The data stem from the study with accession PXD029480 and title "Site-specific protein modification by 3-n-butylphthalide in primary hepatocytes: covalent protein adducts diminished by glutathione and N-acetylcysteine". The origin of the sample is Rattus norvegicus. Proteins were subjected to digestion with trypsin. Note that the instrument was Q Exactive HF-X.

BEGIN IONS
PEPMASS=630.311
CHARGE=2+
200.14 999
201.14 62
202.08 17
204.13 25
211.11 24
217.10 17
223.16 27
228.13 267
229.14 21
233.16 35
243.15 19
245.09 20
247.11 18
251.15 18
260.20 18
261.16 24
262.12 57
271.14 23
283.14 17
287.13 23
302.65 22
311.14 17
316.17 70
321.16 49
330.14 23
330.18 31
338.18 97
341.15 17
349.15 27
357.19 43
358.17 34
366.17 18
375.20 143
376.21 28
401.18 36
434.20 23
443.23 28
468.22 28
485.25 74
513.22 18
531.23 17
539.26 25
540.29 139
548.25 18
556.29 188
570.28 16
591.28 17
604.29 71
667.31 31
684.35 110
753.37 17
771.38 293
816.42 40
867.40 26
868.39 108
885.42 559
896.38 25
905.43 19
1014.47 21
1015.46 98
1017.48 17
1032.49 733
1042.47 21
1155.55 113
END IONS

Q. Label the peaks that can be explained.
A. 200.14 [a(2)]; 1032.49 [y(8)]; 885.42 [y(7)]; 771.38 [y(6)]; 228.13 [b(2)]; 556.29 [y(4)]; 375.20 [b(3)]; 684.35 [y(5)]; 868.39 [y(7)-NH3]; 1015.46 [y(8)-NH3]; 338.18 [y(2)]; 485.25 [y(3)]; 262.12 [int(FN)]; 321.16 [y(2)-NH3]; 357.19 [b(3)-H2O]; 401.18 [int(NSQA)]; 358.17 [b(3)-NH3]; 667.31 [y(5)-NH3]; 468.22 [y(3)-NH3]; 349.15 [int(FNS)]; 867.40 [y(7)-H2O]; 539.26 [y(4)-NH3]; 261.16 [int(LF)]; 211.11 [b(2)-NH3]; 330.14 [int(NSQ)]; 434.20 [int(SQAF)]; 1014.47 [y(8)-H2O]; 905.43 [b(8)-NH3]; 202.08 [int(NS)]; 311.14 [int(FY)]; 753.37 [y(6)-H2O]

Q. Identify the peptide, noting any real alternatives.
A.
1. NLFNSQAFYR (99%)

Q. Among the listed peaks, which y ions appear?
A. y2, y3, y4, y5, y6, y7 and y8.

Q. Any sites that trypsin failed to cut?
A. No, none.

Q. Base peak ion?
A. The peak at m/z 200.14 is the ion a(2), which here means the first 2 residues (NL), charge 1+, minus CO.